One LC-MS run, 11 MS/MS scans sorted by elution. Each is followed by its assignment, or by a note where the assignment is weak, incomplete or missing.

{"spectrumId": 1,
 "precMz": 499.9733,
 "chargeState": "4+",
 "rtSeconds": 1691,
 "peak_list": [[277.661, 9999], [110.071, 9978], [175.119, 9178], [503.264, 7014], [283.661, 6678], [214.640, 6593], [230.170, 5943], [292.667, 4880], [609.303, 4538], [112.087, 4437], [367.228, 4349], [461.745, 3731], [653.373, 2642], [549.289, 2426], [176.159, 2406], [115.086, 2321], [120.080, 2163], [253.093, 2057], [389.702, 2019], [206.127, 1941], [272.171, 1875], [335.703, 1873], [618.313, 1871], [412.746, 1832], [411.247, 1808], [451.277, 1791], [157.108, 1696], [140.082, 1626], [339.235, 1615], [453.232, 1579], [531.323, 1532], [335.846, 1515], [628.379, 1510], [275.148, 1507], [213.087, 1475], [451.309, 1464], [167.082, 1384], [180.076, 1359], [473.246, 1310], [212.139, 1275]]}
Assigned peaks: 110.07 imm H | 112.09 imm R-NH3 | 120.08 imm F | 157.11 y1-H2O | 175.12 y1 | 206.13 y3-NH3(2+) | 213.09 int PD | 214.64 y3(2+) | 230.17 tag ion | 253.09 int HD | 292.67 y5-H3PO4(2+) | 335.70 b3(2+) | 339.24 a1 | 367.23 b1 | 411.25 y3-NH3 | 453.23 b5-NH3(2+) | 461.75 b5(2+) | 503.26 b6-H3PO4(2+) | 609.30 b8-H3PO4(2+) | 653.37 b3-NH3
Sequence: [TMT6plex]-HFRHDT[Phospho]PDSS[Phospho]PRR, high, 95%
Elemental formula: C75[13C]4H124N27[15N]O29P2 | Calculated monoisotopic mass: 1995.8669 Da | Protein match: BUD13 homolog (BUD13, Q9BRD0) | Species: Homo sapiens | Order taken from the database: F2-R3, H4-D5, T6-S10, P11-R12

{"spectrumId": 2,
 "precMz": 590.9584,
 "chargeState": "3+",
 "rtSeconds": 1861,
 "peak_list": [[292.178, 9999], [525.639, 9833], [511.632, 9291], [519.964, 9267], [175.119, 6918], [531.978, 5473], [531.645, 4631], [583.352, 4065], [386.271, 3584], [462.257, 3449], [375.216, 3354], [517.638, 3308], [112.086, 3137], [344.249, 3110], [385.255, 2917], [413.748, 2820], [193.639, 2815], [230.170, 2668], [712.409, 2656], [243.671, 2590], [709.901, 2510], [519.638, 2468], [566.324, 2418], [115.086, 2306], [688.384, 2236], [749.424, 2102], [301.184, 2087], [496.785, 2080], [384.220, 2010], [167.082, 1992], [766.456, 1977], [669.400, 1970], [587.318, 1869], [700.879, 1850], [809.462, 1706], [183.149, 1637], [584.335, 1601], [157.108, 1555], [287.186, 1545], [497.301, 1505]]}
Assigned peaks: 112.09 imm R-NH3 | 157.11 y1-H2O | 175.12 y1 | 193.64 b1(2+) | 230.17 tag ion | 292.18 b3-H3PO4(2+) | 385.26 y3 | 386.27 b1 | 413.75 y7(2+) | 496.79 y9-H3PO4(2+) | 497.30 b2-NH3 | 583.35 b3-H3PO4 | 712.41 y6-NH3 | 809.46 y7-NH3
Sequence: [TMT6plex]-RQS[Phospho]PS[Phospho]PSTRPIR, high, 90%
Elemental formula: C65[13C]4H122N23[15N]O26P2 | Calculated monoisotopic mass: 1769.8542 Da | Protein match: Serine/arginine repetitive matrix protein 1 (SRRM1, Q8IYB3) | Species: Homo sapiens | Order taken from the database: Q2-S5, P6-R9, P10-I11

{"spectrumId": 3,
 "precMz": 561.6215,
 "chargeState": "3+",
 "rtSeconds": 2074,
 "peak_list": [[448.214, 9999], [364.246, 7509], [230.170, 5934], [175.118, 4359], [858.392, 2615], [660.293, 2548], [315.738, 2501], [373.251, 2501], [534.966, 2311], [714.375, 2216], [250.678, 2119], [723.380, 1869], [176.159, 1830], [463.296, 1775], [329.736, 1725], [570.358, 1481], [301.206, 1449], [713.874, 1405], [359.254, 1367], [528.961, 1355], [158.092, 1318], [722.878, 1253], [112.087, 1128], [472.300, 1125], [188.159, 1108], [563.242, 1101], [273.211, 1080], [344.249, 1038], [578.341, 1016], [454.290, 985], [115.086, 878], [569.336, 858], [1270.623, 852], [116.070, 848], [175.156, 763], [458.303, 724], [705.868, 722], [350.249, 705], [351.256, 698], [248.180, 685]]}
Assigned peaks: 112.09 imm R-NH3 | 158.09 y1-NH3 | 175.12 y1 | 230.17 tag ion | 273.21 a1 | 301.21 b1 | 329.74 b2(2+) | 364.25 b3-H3PO4(2+) | 448.21 y4 | 463.30 b5-H3PO4(2+) | 528.96 parent-H3PO4(3+) | 563.24 y5 | 569.34 b7-H3PO4(2+) | 660.29 y6 | 858.39 y8
Sequence: [TMT6plex]-AK[TMT6plex]S[Phospho]PTPDGSER, high, 95%
Elemental formula: C62[13C]8H118N17[15N]2O26P | Calculated monoisotopic mass: 1681.8442 Da | Protein match: YTH domain-containing protein 1 (YTHDC1, Q96MU7) | Species: Homo sapiens | Order taken from the database: P4-T5, G8-E10

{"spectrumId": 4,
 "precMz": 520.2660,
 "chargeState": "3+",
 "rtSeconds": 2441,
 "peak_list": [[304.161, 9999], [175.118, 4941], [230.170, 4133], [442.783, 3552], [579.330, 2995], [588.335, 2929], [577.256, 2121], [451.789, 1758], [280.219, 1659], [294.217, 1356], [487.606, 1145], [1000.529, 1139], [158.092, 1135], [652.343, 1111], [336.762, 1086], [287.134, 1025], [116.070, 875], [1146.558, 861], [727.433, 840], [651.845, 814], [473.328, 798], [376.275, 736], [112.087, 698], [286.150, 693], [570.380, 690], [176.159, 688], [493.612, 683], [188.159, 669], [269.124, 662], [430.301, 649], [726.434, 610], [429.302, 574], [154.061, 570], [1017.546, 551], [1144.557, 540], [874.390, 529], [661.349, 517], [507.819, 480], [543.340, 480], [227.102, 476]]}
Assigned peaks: 112.09 imm R-NH3 | 158.09 y1-NH3 | 175.12 y1 | 230.17 tag ion | 286.15 y2-H2O | 287.13 y2-NH3 | 294.22 b1(2+) | 304.16 y2 | 442.78 b4-H3PO4(2+) | 487.61 parent-H3PO4(3+) | 577.26 y5 | 579.33 b7-H3PO4(2+) | 874.39 y8-H3PO4
Sequence: [TMT6plex]-K[TMT6plex]LS[Phospho]DASDER, very high, 98%
Elemental formula: C56[13C]8H110N15[15N]2O25P | Calculated monoisotopic mass: 1557.7805 Da | Protein match: Protein FAM91A1 (FAM91A1, Q658Y4) | Species: Homo sapiens | Order taken from the database: L2-D4, A5-D7

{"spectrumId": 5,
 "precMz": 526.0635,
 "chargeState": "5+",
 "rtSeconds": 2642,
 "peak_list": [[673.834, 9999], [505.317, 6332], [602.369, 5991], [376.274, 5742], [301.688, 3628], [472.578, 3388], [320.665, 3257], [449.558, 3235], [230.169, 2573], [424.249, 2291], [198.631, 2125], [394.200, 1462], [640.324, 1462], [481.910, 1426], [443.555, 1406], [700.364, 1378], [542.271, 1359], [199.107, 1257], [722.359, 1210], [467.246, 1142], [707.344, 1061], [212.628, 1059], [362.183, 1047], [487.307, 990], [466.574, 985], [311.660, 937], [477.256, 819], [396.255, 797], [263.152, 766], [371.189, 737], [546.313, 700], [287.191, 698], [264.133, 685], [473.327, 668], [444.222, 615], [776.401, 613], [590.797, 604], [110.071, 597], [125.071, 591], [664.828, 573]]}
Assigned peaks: 110.07 imm H | 199.11 int PT | 212.63 b2(2+) | 230.17 tag ion | 263.15 b3(2+) | 287.19 b1 | 301.69 y3(2+) | 311.66 b4-H2O(2+) | 320.67 b4(2+) | 362.18 b5-H2O(2+) | 371.19 b5(2+) | 376.27 y1 | 394.20 b9(3+) | 396.26 a2 | 424.25 b2 | 444.22 int TEGR | 487.31 y2-H2O | 505.32 y2 | 542.27 b8(2+) | 590.80 b9(2+) | 602.37 y3 | 640.32 b4 | 673.83 b11-H3PO4(2+) | 722.36 b12-H3PO4(2+)
Sequence: [TMT6plex]-GHTDTEGRPPS[Phospho]PPPTSTPEK[TMT6plex], very high, 98%
Elemental formula: C104[13C]8H179N28[15N]2O40P | Calculated monoisotopic mass: 2625.2842 Da | Protein match: Heat shock factor protein 1 (HSF1, Q00613) | Species: Homo sapiens | Order taken from the database: E6-R8, P10-T17

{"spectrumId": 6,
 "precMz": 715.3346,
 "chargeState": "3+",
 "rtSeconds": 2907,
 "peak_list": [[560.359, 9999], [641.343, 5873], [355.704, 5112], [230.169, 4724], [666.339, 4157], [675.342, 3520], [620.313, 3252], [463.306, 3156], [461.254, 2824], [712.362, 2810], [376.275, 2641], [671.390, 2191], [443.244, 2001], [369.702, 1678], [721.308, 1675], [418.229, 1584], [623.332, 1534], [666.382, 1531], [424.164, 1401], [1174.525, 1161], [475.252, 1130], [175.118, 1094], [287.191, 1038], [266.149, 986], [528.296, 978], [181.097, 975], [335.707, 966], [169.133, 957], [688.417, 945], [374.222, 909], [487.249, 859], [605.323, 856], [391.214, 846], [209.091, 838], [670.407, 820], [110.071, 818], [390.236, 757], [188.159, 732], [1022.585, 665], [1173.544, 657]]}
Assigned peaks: 230.17 tag ion | 287.19 b1 | 335.71 y4-H2O(2+) | 374.22 b2 | 376.28 y1 | 443.24 b3-H2O | 461.25 b3 | 463.31 y2 | 560.36 y3 | 641.34 b5-H3PO4 | 670.41 y4-H2O | 671.39 y4-NH3 | 688.42 y4 | 721.31 b5-H2O
Sequence: [TMT6plex]-GSSPT[Phospho]PPC[Carbamidomethyl]S[Phospho]PVQPSK[TMT6plex], moderate, 80%; [TMT6plex]-GSS[Phospho]PTPPC[Carbamidomethyl]S[Phospho]PVQPSK[TMT6plex], very low, 15%
Too few site-determining ions to place the modification firmly.
Protein match: Double-stranded RNA-binding protein Staufen homolog 2 (STAU2, Q9NUL3) | Species: Homo sapiens

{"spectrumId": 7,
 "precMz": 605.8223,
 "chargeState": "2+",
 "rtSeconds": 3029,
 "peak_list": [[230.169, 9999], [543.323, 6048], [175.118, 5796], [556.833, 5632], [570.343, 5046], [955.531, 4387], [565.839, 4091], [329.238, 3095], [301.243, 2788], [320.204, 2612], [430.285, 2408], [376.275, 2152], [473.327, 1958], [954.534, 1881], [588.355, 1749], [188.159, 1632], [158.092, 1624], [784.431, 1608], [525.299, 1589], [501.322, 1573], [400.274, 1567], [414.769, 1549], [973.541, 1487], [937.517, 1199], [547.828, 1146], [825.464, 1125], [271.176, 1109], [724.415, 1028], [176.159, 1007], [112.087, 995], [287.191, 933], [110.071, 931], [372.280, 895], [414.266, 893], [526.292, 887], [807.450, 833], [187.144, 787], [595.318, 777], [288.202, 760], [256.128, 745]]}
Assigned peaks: 112.09 imm R-NH3 | 158.09 y1-NH3 | 175.12 y1 | 230.17 tag ion | 256.13 int PGT | 271.18 y2-NH3 | 288.20 y2 | 301.24 a1 | 329.24 b1 | 430.29 b2 | 473.33 a3 | 501.32 b3 | 526.29 y5-NH3 | 543.32 y5 | 556.83 parent-H3PO4(2+) | 570.34 b4-H3PO4 | 724.42 b6-H3PO4 | 784.43 y8-H3PO4 | 825.46 b7-H3PO4
Sequence: [TMT6plex]-VTAS[Phospho]PGTLR, very high, 99%
Elemental formula: C46[13C]4H89N13[15N]O18P | Calculated monoisotopic mass: 1209.6321 Da | Protein match: Isoform 2 of Splicing factor, suppressor of white-apricot homolog (SFSWAP, Q12872-2) | Species: Homo sapiens | Order taken from the database: P5-T7

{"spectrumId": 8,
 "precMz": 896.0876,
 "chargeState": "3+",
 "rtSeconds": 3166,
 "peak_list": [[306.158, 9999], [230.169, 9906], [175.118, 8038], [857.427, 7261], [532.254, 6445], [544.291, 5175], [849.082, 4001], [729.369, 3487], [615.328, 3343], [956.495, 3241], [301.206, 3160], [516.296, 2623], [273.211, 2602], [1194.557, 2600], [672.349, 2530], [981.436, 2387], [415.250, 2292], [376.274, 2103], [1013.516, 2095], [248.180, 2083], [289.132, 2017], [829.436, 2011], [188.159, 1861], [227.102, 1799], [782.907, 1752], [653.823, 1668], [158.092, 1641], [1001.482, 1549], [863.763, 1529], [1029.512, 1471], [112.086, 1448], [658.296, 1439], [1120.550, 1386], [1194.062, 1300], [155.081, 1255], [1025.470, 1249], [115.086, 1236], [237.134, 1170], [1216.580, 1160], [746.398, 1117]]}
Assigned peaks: 112.09 imm R-NH3 | 155.08 int GP | 158.09 y1-NH3 | 175.12 y1 | 227.10 int PE | 230.17 tag ion | 273.21 a1 | 289.13 y2-NH3 | 301.21 b1 | 306.16 y2 | 415.25 b2 | 516.30 a3 | 532.25 y4 | 544.29 b3 | 615.33 b4 | 672.35 b5 | 729.37 b6 | 829.44 a7 | 857.43 b7 | 956.50 b8 | 1013.52 b9 | 1025.47 y9-H3PO4
Sequence: [TMT6plex]-ANEAGGQVGPEAPRPPETS[Phospho]PEMR, high, 90%; [TMT6plex]-ANEAGGQVGPEAPRPPET[Phospho]SPEMR, very low, 10%
Too few site-determining ions to place the modification firmly.
Elemental formula: C106[13C]4H178N32[15N]O41PS | Calculated monoisotopic mass: 2685.2421 Da | Protein match: EH domain-binding protein 1-like protein 1 (EHBP1L1, Q8N3D4) | Species: Homo sapiens | Order taken from the database: P10-S19, P20-E21

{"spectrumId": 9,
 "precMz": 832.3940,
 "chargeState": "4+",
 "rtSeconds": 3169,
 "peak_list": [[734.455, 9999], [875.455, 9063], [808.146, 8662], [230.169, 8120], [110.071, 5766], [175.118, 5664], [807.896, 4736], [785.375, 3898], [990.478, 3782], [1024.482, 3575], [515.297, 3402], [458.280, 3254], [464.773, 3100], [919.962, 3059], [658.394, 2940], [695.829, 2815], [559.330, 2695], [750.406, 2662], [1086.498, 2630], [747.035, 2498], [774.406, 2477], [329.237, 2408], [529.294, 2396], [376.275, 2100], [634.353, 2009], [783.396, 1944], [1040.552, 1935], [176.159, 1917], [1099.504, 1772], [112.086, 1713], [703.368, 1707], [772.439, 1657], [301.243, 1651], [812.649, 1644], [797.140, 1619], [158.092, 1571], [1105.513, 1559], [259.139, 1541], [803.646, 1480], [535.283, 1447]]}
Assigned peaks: 110.07 imm H | 112.09 imm R-NH3 | 158.09 y1-NH3 | 175.12 y1 | 230.17 tag ion | 259.14 y2-NH3 | 301.24 a1 | 329.24 b1 | 458.28 b2 | 464.77 b6(2+) | 529.29 b7(2+) | 535.28 y5 | 559.33 b3 | 634.35 y6 | 658.39 b4 | 695.83 y13-H3PO4(2+) | 703.37 y7-H3PO4 | 747.04 b17(3+) | 750.41 b11(2+) | 772.44 b5 | 774.41 y8-H3PO4 | 785.38 b18(3+) | 807.90 parent-H3PO4(4+) | 808.15 parent-H3PO4(4+) iso1 | 875.46 y9-H3PO4 | 919.96 b14(2+) | 990.48 y10-H3PO4 | 1040.55 b7-NH3 | 1086.50 y20-H3PO4(2+) | 1105.51 y11-H3PO4
Sequence: [TMT6plex]-VETVNREPLTMHSDREDDTAS[Phospho]VSTATR, very high, 98%
Elemental formula: C129[13C]4H222N40[15N]O54PS | Calculated monoisotopic mass: 3325.5449 Da | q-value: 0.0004 | Protein match: Kin of IRRE-like protein 1 (KIRREL1, Q96J84) | Species: Homo sapiens | Order taken from the database: P8-M11, H12-D14, R15-D17, T19-S21, S23-T26

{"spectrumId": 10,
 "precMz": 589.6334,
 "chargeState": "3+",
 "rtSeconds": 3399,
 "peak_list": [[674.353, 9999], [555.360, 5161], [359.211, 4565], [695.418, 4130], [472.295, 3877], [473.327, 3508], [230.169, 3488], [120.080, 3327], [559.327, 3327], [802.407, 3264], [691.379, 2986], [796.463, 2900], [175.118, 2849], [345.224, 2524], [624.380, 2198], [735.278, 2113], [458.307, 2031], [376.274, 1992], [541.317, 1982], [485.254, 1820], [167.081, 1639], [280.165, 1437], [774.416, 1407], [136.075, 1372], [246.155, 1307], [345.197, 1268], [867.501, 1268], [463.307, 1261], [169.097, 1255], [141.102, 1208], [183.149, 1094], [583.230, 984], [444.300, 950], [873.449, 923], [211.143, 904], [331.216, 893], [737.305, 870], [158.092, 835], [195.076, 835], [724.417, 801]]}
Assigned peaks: 158.09 y1-NH3 | 175.12 y1 | 183.15 int PI-CO | 211.14 int PI | 230.17 tag ion | 246.16 y2 | 331.22 a1 | 345.22 y3 | 359.21 b1 | 444.30 a2 | 458.31 y4 | 472.30 b2 | 541.32 b3-H2O | 555.36 y5 | 559.33 b3 | 624.38 y6-H3PO4 | 674.35 b4 | 695.42 y7-H3PO4 | 774.42 a5 | 796.46 y8-H3PO4 | 802.41 b5 | 867.50 y9-H3PO4 | 873.45 b6
Sequence: [TMT6plex]-ELSDQATAS[Phospho]PIVAR, very high, 99%
Elemental formula: C69[13C]4H125N19[15N]O28P | Calculated monoisotopic mass: 1765.8814 Da | Protein match: WD repeat-containing protein 44 (WDR44, Q5JSH3) | Species: Homo sapiens | Order taken from the database: T7-S9

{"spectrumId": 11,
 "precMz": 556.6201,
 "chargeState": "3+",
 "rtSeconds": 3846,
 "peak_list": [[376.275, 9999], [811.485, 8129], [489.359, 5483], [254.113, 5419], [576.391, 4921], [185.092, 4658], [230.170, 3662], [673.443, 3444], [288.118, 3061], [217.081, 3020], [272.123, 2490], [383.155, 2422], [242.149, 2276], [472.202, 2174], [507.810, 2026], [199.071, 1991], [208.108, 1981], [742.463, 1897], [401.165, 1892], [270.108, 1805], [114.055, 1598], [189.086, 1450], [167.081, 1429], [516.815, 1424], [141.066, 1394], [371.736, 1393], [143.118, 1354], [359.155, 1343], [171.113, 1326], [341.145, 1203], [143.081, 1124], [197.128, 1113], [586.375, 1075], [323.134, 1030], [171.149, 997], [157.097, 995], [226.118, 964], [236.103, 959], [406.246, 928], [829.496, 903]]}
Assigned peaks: 114.06 b1 | 143.08 int AA | 143.12 int AV-CO | 157.10 a2 | 167.08 b2-H2O | 171.11 int AV | 185.09 b2 | 189.09 int SE-CO | 199.07 int SE-H2O | 217.08 int SE | 230.17 tag ion | 242.15 int AAV | 254.11 b3-H2O | 270.11 int ASE-H2O | 272.12 b3 | 288.12 int ASE | 359.16 int ASEA | 371.74 y5-H3PO4(2+) | 376.28 y1 | 383.16 b4-H2O | 401.17 b4 | 472.20 b5 | 489.36 y2 | 576.39 y3 | 673.44 y4 | 742.46 y5-H3PO4 | 829.50 y6-H3PO4
Sequence: [Acetyl]-AASEAAVVSS[Phospho]PSLK[TMT6plex], very high, 98%
Elemental formula: C66[13C]4H120N16[15N]O27P | Calculated monoisotopic mass: 1666.8382 Da | Protein match: Pseudouridylate synthase TRUB1 (TRUB1, Q8WWH5) | Species: Homo sapiens | Order taken from the database: A6-S10

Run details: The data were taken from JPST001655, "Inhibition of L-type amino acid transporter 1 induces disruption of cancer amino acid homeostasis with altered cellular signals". Source species: Homo sapiens. Experimental condition: material: biliary tract cancer cells; strain: KKU-055; time: 30 min; extract: Fe(III)-IMAC phosphopeptide enrichment. The digestion used trypsin. Recorded on Q Exactive.